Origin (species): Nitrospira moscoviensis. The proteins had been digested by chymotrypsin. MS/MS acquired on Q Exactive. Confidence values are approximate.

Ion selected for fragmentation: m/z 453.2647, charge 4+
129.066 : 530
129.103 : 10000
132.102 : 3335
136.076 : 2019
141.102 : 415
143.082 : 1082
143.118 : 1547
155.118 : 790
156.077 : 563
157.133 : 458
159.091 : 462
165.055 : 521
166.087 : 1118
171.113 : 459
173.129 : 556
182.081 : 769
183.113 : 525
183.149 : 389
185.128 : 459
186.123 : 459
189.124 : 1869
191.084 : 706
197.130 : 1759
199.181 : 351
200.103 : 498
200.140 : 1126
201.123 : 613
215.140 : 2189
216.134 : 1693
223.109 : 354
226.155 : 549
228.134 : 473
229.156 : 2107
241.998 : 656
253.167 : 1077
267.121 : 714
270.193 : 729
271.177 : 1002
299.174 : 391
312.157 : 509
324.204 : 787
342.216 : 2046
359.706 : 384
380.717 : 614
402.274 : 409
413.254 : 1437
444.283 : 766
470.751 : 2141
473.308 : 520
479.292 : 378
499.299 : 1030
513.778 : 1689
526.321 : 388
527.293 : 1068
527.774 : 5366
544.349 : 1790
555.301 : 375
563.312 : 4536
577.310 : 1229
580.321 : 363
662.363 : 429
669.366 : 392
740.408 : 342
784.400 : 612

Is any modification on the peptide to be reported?
Modifications to report: none.

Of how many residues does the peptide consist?
Residues: 17.

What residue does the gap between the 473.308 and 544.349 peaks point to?
Observed difference: 71.041. Matching residue: alanine (A). Residue mass: 71.037.

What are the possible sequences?
LRQEAADRNVIAAKAAL
Assignment confidence: near certain

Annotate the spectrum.
| m/z | ion |
|---|---|
| 132.102 | y1 |
| 402.274 | y4 |
| 473.308 | y5 |
| 544.349 | y6 |
| 270.193 | b2 |
| 527.293 | b4 |
| 669.366 | b6 |
| 784.400 | b7 |
| 470.751 | b8²⁺ |
| 527.774 | b9²⁺ |
| 577.310 | b10²⁺ |
| 185.128 | y2-H2O |
| 253.167 | b2-NH3 |
| 580.321 | b5-H2O |
| 499.299 | a4 |
| 271.177 | AAK internal |
| 342.216 | AAKA internal |

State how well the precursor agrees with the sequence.
theoretical_mz=453.2628; error=+4.2 ppm.

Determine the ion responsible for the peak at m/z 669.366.
The peak at m/z 669.366 is the ion b6, which here means the first 6 residues (LRQEAA), charge 1+.